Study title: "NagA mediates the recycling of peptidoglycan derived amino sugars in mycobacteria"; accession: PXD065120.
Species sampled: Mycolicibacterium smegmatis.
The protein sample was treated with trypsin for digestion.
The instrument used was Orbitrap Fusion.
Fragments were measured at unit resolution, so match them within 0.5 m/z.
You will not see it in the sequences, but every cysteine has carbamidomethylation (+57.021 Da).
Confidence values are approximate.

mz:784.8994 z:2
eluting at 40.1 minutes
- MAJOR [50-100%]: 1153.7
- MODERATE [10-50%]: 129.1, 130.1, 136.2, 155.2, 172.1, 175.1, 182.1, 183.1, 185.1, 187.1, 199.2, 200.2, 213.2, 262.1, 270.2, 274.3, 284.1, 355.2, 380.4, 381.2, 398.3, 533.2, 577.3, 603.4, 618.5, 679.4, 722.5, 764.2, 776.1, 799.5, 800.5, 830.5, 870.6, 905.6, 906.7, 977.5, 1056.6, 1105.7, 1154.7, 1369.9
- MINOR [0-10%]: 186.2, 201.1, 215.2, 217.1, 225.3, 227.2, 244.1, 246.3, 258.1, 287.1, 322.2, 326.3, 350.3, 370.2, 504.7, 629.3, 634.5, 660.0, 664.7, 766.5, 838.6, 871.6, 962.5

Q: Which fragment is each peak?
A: y1 = 175.1; b2-H2O = 182.1; b2 = 200.2; b3-NH3 = 270.2; y2 = 274.3; b3 = 287.1; b4-H2O = 398.3; y5 = 603.4; parent-H2O^2+ = 776.1; y7 = 799.5; y7 M+1 = 800.5; y8 = 870.6; y8 M+1 = 871.6; y10 = 1056.6; y11 = 1153.7; y11 M+1 = 1154.7; y13 = 1369.9

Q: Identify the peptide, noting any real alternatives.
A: {"QASEPGEAPVTVEVR": "99%"}

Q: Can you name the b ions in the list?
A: b2 and b3.

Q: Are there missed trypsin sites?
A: Missed cleavages: none.

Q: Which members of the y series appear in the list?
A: y1, y2, y5, y7, y8, y10, y11 and y13.

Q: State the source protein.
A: Glycerol dehydratase large subunit (MSMEG_6321, A0R5V1), residues 741 to 755; the same sequence is also encoded elsewhere (other genes: 1).